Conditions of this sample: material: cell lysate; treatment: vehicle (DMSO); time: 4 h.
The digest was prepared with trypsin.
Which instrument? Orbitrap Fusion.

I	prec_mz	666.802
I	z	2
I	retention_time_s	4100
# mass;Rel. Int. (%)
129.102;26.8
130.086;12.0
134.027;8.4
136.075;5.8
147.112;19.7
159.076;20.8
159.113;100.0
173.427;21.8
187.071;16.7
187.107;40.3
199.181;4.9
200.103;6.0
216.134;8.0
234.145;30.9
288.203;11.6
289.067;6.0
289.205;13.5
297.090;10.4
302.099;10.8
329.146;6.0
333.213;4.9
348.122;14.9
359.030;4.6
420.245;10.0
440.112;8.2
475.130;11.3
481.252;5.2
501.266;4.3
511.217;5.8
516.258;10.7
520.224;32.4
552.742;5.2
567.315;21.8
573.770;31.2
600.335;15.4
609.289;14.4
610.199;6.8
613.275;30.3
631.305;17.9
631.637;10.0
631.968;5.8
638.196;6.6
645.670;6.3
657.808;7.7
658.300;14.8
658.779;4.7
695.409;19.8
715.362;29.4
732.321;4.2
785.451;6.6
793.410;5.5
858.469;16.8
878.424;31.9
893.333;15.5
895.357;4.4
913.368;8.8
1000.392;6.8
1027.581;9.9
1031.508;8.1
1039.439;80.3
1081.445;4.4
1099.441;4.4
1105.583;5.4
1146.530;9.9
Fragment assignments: none made
Proposed sequence: no reliable match
Observed mass: 1331.589 Da